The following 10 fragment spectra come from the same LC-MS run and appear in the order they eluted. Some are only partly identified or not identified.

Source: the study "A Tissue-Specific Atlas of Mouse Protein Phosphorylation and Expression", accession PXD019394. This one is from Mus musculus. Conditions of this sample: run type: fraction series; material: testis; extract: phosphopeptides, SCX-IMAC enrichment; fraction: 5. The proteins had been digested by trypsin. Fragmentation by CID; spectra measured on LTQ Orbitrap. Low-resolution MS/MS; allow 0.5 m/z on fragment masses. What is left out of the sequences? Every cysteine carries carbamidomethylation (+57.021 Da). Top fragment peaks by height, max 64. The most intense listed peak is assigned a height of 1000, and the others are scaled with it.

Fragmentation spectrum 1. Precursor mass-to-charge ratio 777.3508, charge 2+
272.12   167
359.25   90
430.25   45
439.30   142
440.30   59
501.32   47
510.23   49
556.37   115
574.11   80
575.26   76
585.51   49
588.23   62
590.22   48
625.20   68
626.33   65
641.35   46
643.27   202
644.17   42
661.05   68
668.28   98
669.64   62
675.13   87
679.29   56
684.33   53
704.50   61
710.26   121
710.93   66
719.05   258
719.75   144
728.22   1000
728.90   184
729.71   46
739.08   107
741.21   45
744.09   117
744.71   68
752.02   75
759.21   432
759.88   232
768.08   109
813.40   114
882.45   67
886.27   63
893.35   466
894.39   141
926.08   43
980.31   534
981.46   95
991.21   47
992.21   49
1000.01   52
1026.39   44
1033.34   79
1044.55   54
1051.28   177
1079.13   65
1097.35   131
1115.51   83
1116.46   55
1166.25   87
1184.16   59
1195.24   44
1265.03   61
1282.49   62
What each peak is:
272.12  y2
439.30  y3
510.23  y4
668.28  y6
893.35  y8
980.31  y9
1051.28  y10
590.22  y11 2+
684.33  y13 2+
574.11  b6
886.27  b9
1044.55  b11
1115.51  b12
1282.49  b13
882.45  y9-H3PO4
1033.34  y10-H2O
719.05  y14-H2O 2+
556.37  b6-H2O
643.27  b7-H2O
741.21  b8-NH3
1026.39  b11-H2O
1097.35  b12-H2O
728.22  prec-H3PO4 2+
768.08  prec-H2O 2+
894.39  y8 isotope
981.46  y9 isotope
1116.46  b12 isotope
ID: VSTSQASPQSAAS[+79.9663]PR
Estimated confidence: favoured, 80%
Could also be: VSTSQASPQS[+79.9663]AASPR (outside chance, 15%)
Taxon: Mus musculus; Neutral mass: 1552.687 Da

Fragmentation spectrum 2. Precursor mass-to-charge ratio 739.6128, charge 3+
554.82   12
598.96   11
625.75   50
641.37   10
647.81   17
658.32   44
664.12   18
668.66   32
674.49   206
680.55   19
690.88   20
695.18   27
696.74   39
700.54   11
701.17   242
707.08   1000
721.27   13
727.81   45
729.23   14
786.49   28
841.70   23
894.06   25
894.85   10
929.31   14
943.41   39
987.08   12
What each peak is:
786.49  y12 2+
658.32  y16 3+
696.74  y17 3+
894.06  b15-H3PO4 2+
707.08  prec-H3PO4 3+
ID: [+42.0106]-SDSGEQNYGERES[+79.9663]RS[+79.9663]ASR
Estimated confidence: uncertain, 45%
Could also be: [+42.0106]-SDSGEQNYGERES[+79.9663]RSAS[+79.9663]R (outside chance, 20%); [+42.0106]-SDSGEQNYGERESRS[+79.9663]AS[+79.9663]R (outside chance, 20%)
Taxon: Mus musculus; Neutral mass: 2215.817 Da

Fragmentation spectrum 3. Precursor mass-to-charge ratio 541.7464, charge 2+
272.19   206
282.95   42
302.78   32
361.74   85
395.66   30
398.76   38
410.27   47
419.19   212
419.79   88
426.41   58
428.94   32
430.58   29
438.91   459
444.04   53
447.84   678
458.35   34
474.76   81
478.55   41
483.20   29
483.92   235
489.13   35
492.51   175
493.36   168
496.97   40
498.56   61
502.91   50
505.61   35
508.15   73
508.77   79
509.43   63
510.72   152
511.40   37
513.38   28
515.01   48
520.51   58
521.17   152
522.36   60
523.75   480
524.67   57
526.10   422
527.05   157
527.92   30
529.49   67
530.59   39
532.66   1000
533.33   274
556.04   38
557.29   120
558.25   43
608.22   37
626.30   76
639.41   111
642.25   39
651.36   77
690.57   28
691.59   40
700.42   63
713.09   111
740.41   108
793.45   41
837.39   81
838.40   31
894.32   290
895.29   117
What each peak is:
272.19  y2
526.10  y4
639.41  y5
740.41  y6
837.39  y7
419.19  y7 2+
894.32  y8
447.84  y8 2+
557.29  b6
508.15  y4-H2O
642.25  y6-H3PO4
626.30  b7-H2O
793.45  b8-H2O
438.91  y3 or y8-H2O 2+
532.66  prec-H2O 2+
527.05  y4 isotope
558.25  b6 isotope
838.40  y7 isotope
895.29  y8 isotope
ID: STGPTLSS[+79.9663]PR
Estimated confidence: probable, 85%
Could also be: STGPTLS[+79.9663]SPR (outside chance, 10%)
Theoretical neutral mass: 1081.4805 Da; Precursor error: -2.1 ppm; Cleavages seen: 6 of 9; Taxon: Mus musculus; Neutral mass: 1081.478 Da

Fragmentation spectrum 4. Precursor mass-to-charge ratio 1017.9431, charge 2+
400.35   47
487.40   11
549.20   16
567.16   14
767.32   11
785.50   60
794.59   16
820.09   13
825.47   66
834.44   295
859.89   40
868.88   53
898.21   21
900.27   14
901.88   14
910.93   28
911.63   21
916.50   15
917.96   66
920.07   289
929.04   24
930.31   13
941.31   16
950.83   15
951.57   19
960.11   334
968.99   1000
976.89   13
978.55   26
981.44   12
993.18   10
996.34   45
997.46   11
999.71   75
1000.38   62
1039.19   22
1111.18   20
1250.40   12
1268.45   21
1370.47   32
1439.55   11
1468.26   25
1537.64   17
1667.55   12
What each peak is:
400.35  y4
996.34  y9
834.44  y16 2+
917.96  y17 2+
1039.19  b10
1268.45  b12
898.21  y9-H3PO4
825.47  y16-H2O 2+
868.88  y17-H3PO4 2+
941.31  b10-H3PO4
1537.64  b15-H3PO4
968.99  prec-H3PO4 2+
997.46  y9 isotope
ID: SLS[+79.9663]PLSGTTDTKAES[+79.9663]PAGR
Estimated confidence: probable, 95%
Theoretical neutral mass: 2033.8708 Da; Precursor error: +0.4 ppm; Cleavages seen: 5 of 18; Taxon: Mus musculus; Neutral mass: 2033.872 Da

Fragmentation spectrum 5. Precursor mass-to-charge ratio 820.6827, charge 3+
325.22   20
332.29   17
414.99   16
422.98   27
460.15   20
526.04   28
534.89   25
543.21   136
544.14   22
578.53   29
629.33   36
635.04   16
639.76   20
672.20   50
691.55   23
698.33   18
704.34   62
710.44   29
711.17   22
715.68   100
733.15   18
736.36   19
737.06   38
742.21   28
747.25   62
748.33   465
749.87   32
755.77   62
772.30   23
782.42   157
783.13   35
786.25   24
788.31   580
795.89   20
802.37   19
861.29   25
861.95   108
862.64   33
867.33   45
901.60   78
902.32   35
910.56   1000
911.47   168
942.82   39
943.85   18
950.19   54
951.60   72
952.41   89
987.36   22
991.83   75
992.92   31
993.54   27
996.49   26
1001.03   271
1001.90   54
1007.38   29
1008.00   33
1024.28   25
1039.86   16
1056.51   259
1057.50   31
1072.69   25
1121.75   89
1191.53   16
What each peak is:
629.33  y5
578.53  y10 2+
755.77  y13 2+
861.95  y15 2+
910.56  y16 2+
1001.03  y17 2+
1121.75  y19 2+
748.33  y19 3+
460.15  b4
698.33  y6-H3PO4
952.41  y17-H3PO4 2+
1072.69  y19-H3PO4 2+
543.21  b5-H3PO4
867.33  b16-H3PO4 2+
788.31  prec-H3PO4 3+
544.14  b5-H3PO4 isotope
ID: SMLQT[+79.9663]PPDQNLSGSKS[+79.9663]PCPQK
Estimated confidence: favoured, 75%
Could also be: SMLQT[+79.9663]PPDQNLSGS[+79.9663]KSPCPQK (outside chance, 15%); SMLQT[+79.9663]PPDQNLS[+79.9663]GSKSPCPQK (outside chance, 5%)
Taxon: Mus musculus; Neutral mass: 2459.026 Da

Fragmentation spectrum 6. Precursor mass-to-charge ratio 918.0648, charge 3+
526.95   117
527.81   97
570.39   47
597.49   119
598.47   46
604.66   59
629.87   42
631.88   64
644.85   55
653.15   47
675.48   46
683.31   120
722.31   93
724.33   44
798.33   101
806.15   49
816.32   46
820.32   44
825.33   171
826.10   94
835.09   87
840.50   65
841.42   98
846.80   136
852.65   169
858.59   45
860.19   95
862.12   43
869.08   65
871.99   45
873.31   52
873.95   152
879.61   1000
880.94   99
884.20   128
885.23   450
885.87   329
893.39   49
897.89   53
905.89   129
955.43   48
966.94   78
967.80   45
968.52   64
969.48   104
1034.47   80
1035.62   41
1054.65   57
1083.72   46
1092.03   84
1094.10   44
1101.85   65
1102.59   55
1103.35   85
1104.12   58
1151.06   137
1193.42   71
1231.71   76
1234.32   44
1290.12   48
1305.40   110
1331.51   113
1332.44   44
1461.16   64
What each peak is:
683.31  y6
798.33  y7
968.52  y9
597.49  y11 2+
724.33  y13 2+
825.33  y15 2+
966.94  y18 2+
1094.10  y20 2+
820.32  b7
1103.35  b10
1234.32  b11
1305.40  b12
631.88  y12-H3PO4 2+
675.48  y13-H3PO4 2+
880.94  y16-H2O 2+
722.31  b7-H3PO4
1092.03  b21-H3PO4 2+
885.23  prec-H3PO4 3+
ID: TQAQHSS[+79.9663]PGEMASS[+79.9663]PQGLDNPALLR
Estimated confidence: favoured, 70%
Could also be: TQAQHS[+79.9663]SPGEMASS[+79.9663]PQGLDNPALLR (outside chance, 10%); T[+79.9663]QAQHSSPGEMASS[+79.9663]PQGLDNPALLR (outside chance, 10%)
Taxon: Mus musculus; Neutral mass: 2751.173 Da

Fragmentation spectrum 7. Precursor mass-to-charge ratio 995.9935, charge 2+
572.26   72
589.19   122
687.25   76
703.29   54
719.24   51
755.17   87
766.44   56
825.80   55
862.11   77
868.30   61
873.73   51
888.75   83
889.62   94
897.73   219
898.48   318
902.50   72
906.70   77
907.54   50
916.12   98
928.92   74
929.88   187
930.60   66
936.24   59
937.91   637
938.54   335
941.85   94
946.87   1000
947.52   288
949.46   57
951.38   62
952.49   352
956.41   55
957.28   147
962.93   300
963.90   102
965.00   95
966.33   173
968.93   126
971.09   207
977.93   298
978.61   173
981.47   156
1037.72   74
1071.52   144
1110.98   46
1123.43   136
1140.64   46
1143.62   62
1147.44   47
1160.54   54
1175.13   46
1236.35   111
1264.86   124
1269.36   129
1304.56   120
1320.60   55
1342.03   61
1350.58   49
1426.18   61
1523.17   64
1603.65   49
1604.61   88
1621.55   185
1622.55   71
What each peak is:
755.17  y6
868.30  y7
981.47  y8
1304.56  y11
687.25  b5
1123.43  b9
1236.35  b10
1350.58  b11
589.19  b5-H3PO4
1621.55  b14-H3PO4
946.87  prec-H3PO4 2+
1622.55  b14-H3PO4 isotope
ID: YTVRS[+79.9663]PILLINTST[+79.9663]PR
Estimated confidence: uncertain, 50%
Could also be: YTVRS[+79.9663]PILLINTS[+79.9663]TPR (outside chance, 20%); YTVRS[+79.9663]PILLINT[+79.9663]STPR (outside chance, 15%)
Neutral mass: 1989.972 Da

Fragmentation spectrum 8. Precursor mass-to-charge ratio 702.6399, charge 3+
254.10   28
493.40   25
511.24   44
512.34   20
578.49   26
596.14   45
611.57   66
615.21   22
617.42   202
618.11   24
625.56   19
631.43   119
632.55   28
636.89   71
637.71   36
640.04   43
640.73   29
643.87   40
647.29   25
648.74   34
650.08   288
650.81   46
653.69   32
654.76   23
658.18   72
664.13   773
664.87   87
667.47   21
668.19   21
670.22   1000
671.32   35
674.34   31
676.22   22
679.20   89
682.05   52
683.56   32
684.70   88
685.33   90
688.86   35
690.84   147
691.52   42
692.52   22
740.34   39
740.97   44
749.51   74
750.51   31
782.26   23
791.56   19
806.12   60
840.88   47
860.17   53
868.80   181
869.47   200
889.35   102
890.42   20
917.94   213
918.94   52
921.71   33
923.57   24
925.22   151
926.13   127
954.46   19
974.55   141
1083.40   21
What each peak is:
596.14  y5
954.46  y9
1083.40  y10
684.70  y13 2+
749.51  y14 2+
889.35  y16 2+
917.94  y17 2+
974.55  y18 2+
650.08  y18 3+
679.20  y19 3+
493.40  y10-H3PO4 2+
868.80  y17-H3PO4 2+
617.42  y18-H3PO4 3+
254.10  b3-H2O
511.24  b6-H3PO4
670.22  prec-H3PO4 3+
512.34  b6-H3PO4 isotope
ID: ASLGS[+79.9663]LEGEVEAEASS[+79.9663]PKGK
Estimated confidence: uncertain, 60%
Could also be: ASLGSLEGEVEAEAS[+79.9663]S[+79.9663]PKGK (outside chance, 30%); ASLGS[+79.9663]LEGEVEAEAS[+79.9663]SPKGK (outside chance, 5%)
Taxon: Mus musculus; Neutral mass: 2104.898 Da

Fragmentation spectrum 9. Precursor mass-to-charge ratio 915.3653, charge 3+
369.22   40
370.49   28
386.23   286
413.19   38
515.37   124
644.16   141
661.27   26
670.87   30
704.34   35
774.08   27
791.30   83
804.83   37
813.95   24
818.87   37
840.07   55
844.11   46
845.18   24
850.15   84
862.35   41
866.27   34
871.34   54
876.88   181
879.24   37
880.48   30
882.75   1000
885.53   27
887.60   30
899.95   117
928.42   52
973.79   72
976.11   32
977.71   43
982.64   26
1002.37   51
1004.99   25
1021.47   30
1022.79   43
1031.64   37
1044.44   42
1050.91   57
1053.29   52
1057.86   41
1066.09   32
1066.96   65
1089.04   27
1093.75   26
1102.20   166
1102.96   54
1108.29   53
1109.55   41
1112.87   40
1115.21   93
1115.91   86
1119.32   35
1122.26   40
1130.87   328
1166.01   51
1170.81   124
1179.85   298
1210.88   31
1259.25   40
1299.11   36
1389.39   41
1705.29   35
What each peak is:
386.23  y4
515.37  y5
644.16  y6
791.30  y7
1021.47  y9
1108.29  y10
1102.20  y19 2+
413.19  b3
1044.44  b9
670.87  b11 2+
818.87  b13 2+
862.35  b14 2+
1050.91  b17 2+
1115.21  b18 2+
369.22  y4-NH3
1004.99  y18-H3PO4 2+
1053.29  y19-H3PO4 2+
928.42  b16-H3PO4 2+
1130.87  b19-H3PO4 2+
1170.81  b19-H2O 2+
1179.85  b19 2+ or b20-H3PO4 2+
882.75  prec-H3PO4 3+
ID: LLWKPSGDFT[+79.9663]DS[+79.9663]ESDDFEEPGGR
Estimated confidence: favoured, 65%
Could also be: LLWKPS[+79.9663]GDFTDS[+79.9663]ESDDFEEPGGR (outside chance, 15%); LLWKPSGDFT[+79.9663]DSES[+79.9663]DDFEEPGGR (outside chance, 5%); LLWKPSGDFTDS[+79.9663]ES[+79.9663]DDFEEPGGR (outside chance, 5%)
Taxon: Mus musculus; Neutral mass: 2743.074 Da

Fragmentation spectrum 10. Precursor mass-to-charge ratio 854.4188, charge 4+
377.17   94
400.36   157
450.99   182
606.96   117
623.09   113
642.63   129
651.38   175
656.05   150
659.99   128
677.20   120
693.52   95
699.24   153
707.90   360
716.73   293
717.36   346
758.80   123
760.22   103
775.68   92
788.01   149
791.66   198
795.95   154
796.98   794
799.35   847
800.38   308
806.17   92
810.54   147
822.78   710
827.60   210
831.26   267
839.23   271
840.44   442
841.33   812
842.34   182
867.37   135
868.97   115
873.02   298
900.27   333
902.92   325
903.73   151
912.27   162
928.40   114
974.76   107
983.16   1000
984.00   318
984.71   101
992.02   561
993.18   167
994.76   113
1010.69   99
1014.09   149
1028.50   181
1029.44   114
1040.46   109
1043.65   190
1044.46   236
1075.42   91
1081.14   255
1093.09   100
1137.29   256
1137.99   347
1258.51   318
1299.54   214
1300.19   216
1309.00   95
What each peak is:
799.35  y7
400.36  y7 2+
900.27  y8
1028.50  y9
868.97  y16 2+
912.27  y17 2+
992.02  y18 2+
1044.46  b9
716.73  b13 2+
796.98  b14 2+
840.44  b15 2+
1081.14  b20 2+
1137.99  b21 2+
1258.51  b23 2+
1309.00  b24 2+
1299.54  b24-H2O 2+
800.38  y7 isotope
1029.44  y9 isotope
ID: VDS[+79.9663]PSHELVTSSLCSPSPSLLLQTPQAQSLR
Estimated confidence: uncertain, 60%
Could also be: VDSPS[+79.9663]HELVTSSLCSPSPSLLLQTPQAQSLR (outside chance, 15%)
Neutral mass: 3413.646 Da